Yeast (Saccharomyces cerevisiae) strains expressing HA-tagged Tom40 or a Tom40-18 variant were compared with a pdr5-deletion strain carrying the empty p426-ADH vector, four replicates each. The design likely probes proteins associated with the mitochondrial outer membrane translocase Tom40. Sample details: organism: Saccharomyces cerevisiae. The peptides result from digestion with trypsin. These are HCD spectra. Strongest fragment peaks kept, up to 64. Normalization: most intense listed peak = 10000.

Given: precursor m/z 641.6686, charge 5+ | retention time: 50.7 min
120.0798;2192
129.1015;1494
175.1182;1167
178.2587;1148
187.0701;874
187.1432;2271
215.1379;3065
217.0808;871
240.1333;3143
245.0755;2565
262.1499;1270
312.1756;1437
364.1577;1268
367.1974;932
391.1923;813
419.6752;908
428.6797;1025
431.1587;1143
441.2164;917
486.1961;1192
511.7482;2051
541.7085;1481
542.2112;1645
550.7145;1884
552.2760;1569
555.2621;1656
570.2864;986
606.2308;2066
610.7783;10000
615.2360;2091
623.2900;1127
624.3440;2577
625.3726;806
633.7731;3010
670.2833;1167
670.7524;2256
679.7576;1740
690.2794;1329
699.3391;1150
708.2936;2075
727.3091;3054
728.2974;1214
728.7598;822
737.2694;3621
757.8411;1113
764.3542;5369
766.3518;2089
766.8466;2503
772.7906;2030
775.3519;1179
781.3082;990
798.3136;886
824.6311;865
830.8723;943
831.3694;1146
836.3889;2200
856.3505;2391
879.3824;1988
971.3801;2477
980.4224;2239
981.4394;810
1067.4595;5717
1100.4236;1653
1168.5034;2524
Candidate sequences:
- EKPNTFEQDKEGEQADEEEDEGDNEHR: very high
Mods: none | Calculated monoisotopic mass: 3203.3035 Da | Matched intensity: 48% | Bonds covered: 15 of 26 | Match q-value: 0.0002 | Neutral mass: 3203.307 Da
Ion assignments: 737.2694 = y12^2, 240.1333 = b2-18, 727.3091 = y6, 245.0755 = internal DE, 766.8466 = b13^2, 971.3801 = y8, 856.3505 = y7, 670.7524 = y11-18^2, 120.0798 = imm. F, 615.2360 = y10^2, 606.2308 = y10-18^2, 772.7906 = y13^2, 550.7145 = y9^2, 679.7576 = y11^2, 555.2621 = y4, 1100.4236 = y9, 542.2112 = y9-18^2 13C, 552.2760 = b5-18, 541.7085 = y9-18^2, 312.1756 = y2, 364.1577 = y6^2, 486.1961 = y8^2, 175.1182 = y1, 670.2833 = y5, 699.3391 = b6-18, 831.3694 = b14^2 13C, 757.8411 = b13-18^2, 428.6797 = y7^2, 570.2864 = b5, 830.8723 = b14^2, 441.2164 = y3, 419.6752 = y7-18^2, 187.0701 = internal EG, 217.0808 = internal DE-28, 728.7598 = y12-17^2
Another precursor seems to contribute: ITSTDPNADYGK (2+), giving 215.1379 = b2, 367.1974 = y3, 764.3542 = y7, 879.3824 = y8, 980.4224 = y9, 1067.4595 = y10, 1168.5034 = y11